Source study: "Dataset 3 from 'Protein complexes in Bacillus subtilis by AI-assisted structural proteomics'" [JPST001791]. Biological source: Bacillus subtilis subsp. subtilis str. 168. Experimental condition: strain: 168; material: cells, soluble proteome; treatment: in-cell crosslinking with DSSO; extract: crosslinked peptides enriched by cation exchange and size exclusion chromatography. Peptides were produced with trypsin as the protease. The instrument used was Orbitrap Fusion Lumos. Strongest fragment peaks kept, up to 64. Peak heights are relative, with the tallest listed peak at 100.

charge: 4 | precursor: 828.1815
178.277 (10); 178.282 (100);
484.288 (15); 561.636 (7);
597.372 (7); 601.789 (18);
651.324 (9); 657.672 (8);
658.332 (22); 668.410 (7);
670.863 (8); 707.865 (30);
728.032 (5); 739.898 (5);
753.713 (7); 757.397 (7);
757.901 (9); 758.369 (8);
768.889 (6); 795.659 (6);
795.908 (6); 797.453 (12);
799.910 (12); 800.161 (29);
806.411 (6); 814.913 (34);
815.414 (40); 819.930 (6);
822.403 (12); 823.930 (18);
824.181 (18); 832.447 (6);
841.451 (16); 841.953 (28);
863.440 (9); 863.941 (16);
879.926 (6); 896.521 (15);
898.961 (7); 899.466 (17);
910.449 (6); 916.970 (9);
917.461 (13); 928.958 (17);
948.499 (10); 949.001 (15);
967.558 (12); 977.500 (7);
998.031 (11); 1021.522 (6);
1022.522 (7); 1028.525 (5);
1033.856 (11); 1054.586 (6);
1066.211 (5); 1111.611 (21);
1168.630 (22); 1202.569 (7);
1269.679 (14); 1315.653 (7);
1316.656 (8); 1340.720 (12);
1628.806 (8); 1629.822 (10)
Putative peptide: LPSDVEEREFIVVDPMLATGGSAVEAIHSLK
Est. probability: 0.99
Alternative assignments: none
PTMs: none
Calculated monoisotopic mass: 3308.6962 Da
Precursor error: +0.2 ppm
From protein: Uracil phosphoribosyltransferase (upp, P39149)
Position in protein: 118-148
Observed mass: 3308.697 Da
Residues whose order the peaks leave open: S3-F10, H28-K31
What each peak is: 484.288: y4; 597.372: y5; 601.789: b10 2+; 658.332: b11 2+; 668.410: y6; 670.863: y14 2+; 707.865: b12 2+; 757.397: b13 2+; 757.901: b13 2+ M+1; 797.453: y7; 799.910: y30 4+; 800.161: y30 4+ M+1; 814.913: b14 2+; 815.414: b14 2+ M+1; 823.930: precursor-NH3 4+; 824.181: precursor-NH3 4+ M+1; 832.447: y17-H2O 2+; 841.451: y17 2+; 841.953: y17 2+ M+1; 863.440: b15 2+; 863.941: b15 2+ M+1; 896.521: y8; 898.961: y18 2+; 928.958: b16 2+; 948.499: y19 2+; 949.001: y19 2+ M+1; 967.558: y9; 998.031: y20 2+; 1033.856: y29 3+; 1054.586: y10; 1066.211: y30 3+; 1111.611: y11; 1168.630: y12; 1202.569: b10; 1269.679: y13; 1315.653: b11; 1316.656: b11 M+1; 1340.720: y14; 1628.806: b14; 1629.822: b14 M+1